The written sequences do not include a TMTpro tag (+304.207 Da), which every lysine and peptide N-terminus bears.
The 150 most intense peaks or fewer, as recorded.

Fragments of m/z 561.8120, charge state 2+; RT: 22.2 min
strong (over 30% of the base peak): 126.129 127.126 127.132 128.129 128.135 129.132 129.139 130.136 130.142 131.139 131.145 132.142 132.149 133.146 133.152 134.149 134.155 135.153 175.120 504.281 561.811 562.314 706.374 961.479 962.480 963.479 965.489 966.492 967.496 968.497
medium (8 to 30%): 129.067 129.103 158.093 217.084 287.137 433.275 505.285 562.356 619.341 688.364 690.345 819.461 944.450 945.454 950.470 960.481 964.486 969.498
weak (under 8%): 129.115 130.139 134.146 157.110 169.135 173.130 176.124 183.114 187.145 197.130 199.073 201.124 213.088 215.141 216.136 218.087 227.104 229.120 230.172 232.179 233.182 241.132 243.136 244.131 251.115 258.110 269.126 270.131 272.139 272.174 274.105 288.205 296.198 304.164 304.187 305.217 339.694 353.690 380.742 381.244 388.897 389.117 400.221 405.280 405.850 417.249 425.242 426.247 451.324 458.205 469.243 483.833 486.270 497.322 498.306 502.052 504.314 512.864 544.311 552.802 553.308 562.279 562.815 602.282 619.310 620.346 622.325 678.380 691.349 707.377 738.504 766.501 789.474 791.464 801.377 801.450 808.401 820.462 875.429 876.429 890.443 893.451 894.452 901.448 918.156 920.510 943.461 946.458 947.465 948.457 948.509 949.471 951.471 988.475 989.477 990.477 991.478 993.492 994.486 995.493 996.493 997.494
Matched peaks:
175.120 → y1
304.164 → y2
417.249 → y3
504.281 → y4
619.310 → y5
690.345 → y6
433.275 → b1
504.314 → b2
619.341 → b3
706.374 → b4
819.461 → b5
948.509 → b6
157.110 → y1-H2O
158.093 → y1-NH3
287.137 → y2-NH3
400.221 → y3-NH3
486.270 → y4-H2O
244.131 → y4-NH3++
602.282 → y5-NH3
688.364 → b4-H2O
801.450 → b5-H2O
405.280 → a1
678.380 → a4
791.464 → a5
920.510 → a6
552.802 → prec-H2O++
561.811 → prec++
274.105 → int ADS
129.115 → imm(R)
305.217 → intact tag
126.129 → tag reporter
127.126 → tag reporter
127.132 → tag reporter
128.129 → tag reporter
128.135 → tag reporter
129.132 → tag reporter
129.139 → tag reporter
130.136 → tag reporter
130.139 → tag reporter
130.142 → tag reporter
131.139 → tag reporter
131.145 → tag reporter
132.142 → tag reporter
132.149 → tag reporter
133.146 → tag reporter
133.152 → tag reporter
134.146 → tag reporter
134.149 → tag reporter
134.155 → tag reporter
135.153 → tag reporter
176.124 → y1 13C
505.285 → y4 13C
553.308 → prec-H2O++ 13C
562.314 → prec++ 13C
562.815 → prec++ 13C2
620.346 → b3 13C
691.349 → y6 13C
707.377 → b4 13C
820.462 → b5 13C
Hits: {"QADSLER": "99%"}
Elemental formula: C40[13C]7H80N12[15N]2O17
Calculated monoisotopic mass: 1121.6001 Da
Mass error: +8.3 ppm
Explained intensity: 65%
Bonds covered: 6 of 6
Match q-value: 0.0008
Protein match: Rab GTPase-binding effector protein 1 (Rabep1, O35551)
Neutral mass: 1121.609 Da
Order not fixed by the main ion series: none

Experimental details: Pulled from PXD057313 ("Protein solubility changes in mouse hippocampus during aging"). Sampled organism(s): Mus musculus. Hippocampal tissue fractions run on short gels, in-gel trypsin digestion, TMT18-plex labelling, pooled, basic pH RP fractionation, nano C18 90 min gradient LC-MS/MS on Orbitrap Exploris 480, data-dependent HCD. Recorded for this sample: run type: fraction series; material: hippocampus; fraction: 15. Enzymatic digestion was performed using trypsin. The measurements used Orbitrap Exploris 480 as the mass spectrometer and HCD for fragmentation.